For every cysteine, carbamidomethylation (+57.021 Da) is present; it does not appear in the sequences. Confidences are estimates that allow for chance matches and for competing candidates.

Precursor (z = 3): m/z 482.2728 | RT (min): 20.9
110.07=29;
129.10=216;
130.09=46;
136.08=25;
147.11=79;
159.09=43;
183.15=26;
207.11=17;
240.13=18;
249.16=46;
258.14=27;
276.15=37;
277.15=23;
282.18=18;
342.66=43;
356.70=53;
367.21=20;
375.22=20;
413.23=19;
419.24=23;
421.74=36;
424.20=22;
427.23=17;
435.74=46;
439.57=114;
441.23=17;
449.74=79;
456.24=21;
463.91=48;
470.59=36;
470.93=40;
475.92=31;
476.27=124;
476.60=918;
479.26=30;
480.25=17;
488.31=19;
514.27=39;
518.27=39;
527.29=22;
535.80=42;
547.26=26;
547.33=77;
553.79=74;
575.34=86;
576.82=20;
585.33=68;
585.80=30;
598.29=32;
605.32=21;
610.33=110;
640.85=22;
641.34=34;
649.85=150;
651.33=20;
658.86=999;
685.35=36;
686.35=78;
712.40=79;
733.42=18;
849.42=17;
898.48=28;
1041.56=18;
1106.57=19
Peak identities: y1 (147.11), y2 (276.15), y3 (375.22), y4 (488.31), y5 (575.34), y6 (712.40), y6^2+ (356.70), y7 (898.48), y7^2+ (449.74), y8^2+ (518.27), y9 (1106.57), y9^2+ (553.79), y10^2+ (610.33), y11^2+ (658.86), y11^3+ (439.57), b5 (547.33), b6 (733.42), b6^2+ (367.21), b7^2+ (435.74), b8^2+ (479.26), b9^2+ (535.80), b10^2+ (585.33), b11^2+ (649.85), y1-18 (129.10), y1-17 (130.09), y2-18 (258.14), y7-17^2+ (441.23), b7-17^2+ (427.23), b9-17^2+ (527.29), b10-17^2+ (576.82), b11-18^2+ (640.85), b11-17^2+ (641.34), precursor-18^3+ (476.27), precursor-17^3+ (476.60), int PIA (282.18), int PIAH (419.24), int PIAHW (605.32), Imm-H (110.07), Imm-W (159.09)
Peptide matches:
#1 KPIAHWHSLVEK - confident
Mods: none; Monoisotopic mass: 1443.7987 Da; Mass error: -1.4 ppm; Matched intensity: 84%; Backbone bonds with an ion: 11 of 11; Measured neutral mass: 1443.797 Da; Residues the ladder does not order: none

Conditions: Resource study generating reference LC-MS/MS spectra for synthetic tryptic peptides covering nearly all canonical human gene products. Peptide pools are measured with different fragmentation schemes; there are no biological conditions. The sample: run type: standard. For these spectra the fragmentation method was HCD. Origin: chemical peptide synthesis.